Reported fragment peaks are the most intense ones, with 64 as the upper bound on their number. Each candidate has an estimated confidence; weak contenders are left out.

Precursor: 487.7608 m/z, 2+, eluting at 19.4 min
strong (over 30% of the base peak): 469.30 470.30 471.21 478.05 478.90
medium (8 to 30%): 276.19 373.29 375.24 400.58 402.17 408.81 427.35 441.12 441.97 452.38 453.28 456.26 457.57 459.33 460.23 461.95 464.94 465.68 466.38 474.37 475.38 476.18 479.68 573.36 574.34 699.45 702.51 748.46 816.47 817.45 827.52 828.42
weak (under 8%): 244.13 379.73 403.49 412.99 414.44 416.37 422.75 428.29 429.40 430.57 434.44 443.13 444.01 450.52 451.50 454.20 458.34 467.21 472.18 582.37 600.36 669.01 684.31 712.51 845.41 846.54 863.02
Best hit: ASNEVVVEK
Conf.: 0.99
Bonds covered: 7 of 8 | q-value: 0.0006 | Neutral mass: 973.507 Da | Order not shown by the fragments: E8-K9
Assignments:
y2	276.19
y3	375.24
y4	474.37
y5	573.36
y6	702.51
y7	816.47
y7++	408.81
y8++	452.38
b4	402.17
b6	600.36
b7	699.45
y4-H2O	456.26
y6-H2O	684.31
b6-H2O	582.37
parent-H2O++	478.90
y5 13C	574.34
y7 13C	817.45

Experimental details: Sample from Clostridioides difficile 050-P50-2011. Conditions of this sample: material: cells (cytoplasmic proteome); genotype: wild type; treatment: low iron; dose: 0.2 µM iron; time: exponential growth phase; medium: Clostridium difficile minimal medium (CDMM). Digest: trypsin. Instrument used: LTQ Orbitrap Elite. Fragmentation used: CID. Low-resolution MS/MS; allow 0.5 m/z on fragment masses.